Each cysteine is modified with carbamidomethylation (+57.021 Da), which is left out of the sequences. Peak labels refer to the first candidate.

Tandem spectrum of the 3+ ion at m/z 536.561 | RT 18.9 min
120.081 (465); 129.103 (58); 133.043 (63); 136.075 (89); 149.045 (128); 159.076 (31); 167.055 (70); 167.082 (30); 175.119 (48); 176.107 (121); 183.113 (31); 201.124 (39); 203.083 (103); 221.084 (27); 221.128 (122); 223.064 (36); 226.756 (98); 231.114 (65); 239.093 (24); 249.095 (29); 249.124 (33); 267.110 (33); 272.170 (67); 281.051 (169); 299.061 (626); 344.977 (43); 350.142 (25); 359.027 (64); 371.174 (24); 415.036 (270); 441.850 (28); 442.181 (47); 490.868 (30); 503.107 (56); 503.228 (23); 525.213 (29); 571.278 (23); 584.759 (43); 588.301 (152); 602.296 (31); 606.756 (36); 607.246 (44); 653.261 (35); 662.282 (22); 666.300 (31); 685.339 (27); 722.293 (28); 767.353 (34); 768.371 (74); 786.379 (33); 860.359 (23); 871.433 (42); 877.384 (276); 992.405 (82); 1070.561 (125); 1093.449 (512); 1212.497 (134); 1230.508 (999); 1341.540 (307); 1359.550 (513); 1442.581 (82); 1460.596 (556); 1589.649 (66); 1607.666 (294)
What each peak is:
| m/z | ion |
|---|---|
| 175.119 | y1 +R |
| 272.170 | y2 +P |
| 588.301 | y4 +CR |
| 877.384 | y6 +CE |
| 992.405 | y7 +D |
| 1093.449 | y8 +T |
| 1230.508 | y9 +H |
| 1359.550 | y10 +E |
| 1460.596 | y11 +T |
| 249.124 | b2 +FT |
| 571.278 | y4-NH3 |
| 860.359 | y6-NH3 |
| 1212.497 | y9-H2O |
| 606.756 | y9-H2O++ |
| 607.246 | y9-NH3++ |
| 1341.540 | y10-H2O |
| 1442.581 | y11-H2O |
| 722.293 | y11-NH3++ |
| 231.114 | b2-H2O |
| 221.128 | a2 |
| 1607.666 | precursor |
| 249.095 | int. EH-H2O |
| 267.110 | int. EH |
| 120.081 | imm(F) |
| 133.043 | imm(C(cam)) |
Call: FTEHTDCECRPR
How sure: 0.99
Modified residues: only the fixed ones; Molecular formula: C64H98N22O23S2; Theoretical neutral mass: 1606.6617 Da; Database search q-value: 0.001; Neutral mass: 1606.661 Da; Peptide ends: one end was not made by the enzyme; Order not shown by the fragments: C7-E8, C9-R10

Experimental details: Conditions of this sample: material: venom (pooled per species); extract: in-solution tryptic digest (FASP); setting: wild-caught, Amazon rainforest. Protease for the digest: trypsin. The measurements were made on Orbitrap Exploris 480.